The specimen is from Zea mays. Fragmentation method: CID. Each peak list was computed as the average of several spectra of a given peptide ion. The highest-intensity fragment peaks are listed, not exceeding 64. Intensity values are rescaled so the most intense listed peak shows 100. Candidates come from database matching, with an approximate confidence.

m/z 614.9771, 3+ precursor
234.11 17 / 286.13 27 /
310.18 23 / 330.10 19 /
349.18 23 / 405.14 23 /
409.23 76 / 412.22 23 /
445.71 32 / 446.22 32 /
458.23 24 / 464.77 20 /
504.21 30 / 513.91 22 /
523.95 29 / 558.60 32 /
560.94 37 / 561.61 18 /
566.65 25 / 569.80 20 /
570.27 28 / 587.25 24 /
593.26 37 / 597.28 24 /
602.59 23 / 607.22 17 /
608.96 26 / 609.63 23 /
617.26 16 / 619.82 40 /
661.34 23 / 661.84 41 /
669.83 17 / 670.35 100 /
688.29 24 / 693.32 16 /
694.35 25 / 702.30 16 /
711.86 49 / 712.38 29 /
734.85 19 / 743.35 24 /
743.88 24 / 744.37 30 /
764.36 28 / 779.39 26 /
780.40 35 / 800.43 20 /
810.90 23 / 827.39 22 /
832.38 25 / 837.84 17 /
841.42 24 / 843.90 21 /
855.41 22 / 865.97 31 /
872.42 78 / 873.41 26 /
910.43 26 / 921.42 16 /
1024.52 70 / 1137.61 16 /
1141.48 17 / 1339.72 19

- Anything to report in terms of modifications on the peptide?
  Yes, the peptide is modified: oxidation on M5.

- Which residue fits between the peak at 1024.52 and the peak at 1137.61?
  They sit 113.09 apart, and that matches leucine or isoleucine (L/I) (residue mass 113.08).

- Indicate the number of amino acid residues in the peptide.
  It has 16 residues.

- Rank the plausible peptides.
  1. VGEAM(ox)TTLPENFKPHR | high, 99%

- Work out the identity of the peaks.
  b3	286.13
int GEAM(ox)	405.14
y3	409.23
b5	504.21
b6-H2O	587.25
prec-H2O^3	608.96
y10^2	619.82
y11-H2O^2	661.34
y11-NH3^2	661.84
y11^2	670.35
b7-H2O	688.29
y12-CH4SO^2	711.86
y12-CH4SO^2 isotope	712.38
y12-H2O^2	734.85
y12^2	743.88
y13^2	779.39
y14^2	843.90
y15^2	872.42
y7-NH3	910.43
y8	1024.52
y9	1137.61
b11-H2O	1141.48
y11	1339.72

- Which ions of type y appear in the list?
  y3, y8, y9, y10, y11, y12, y13, y14 and y15.

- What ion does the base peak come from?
  m/z 670.35 is identified as y11^2, representing the last 11 residues (TTLPENFKPHR), charge 2+.

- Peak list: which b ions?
  b3 and b5.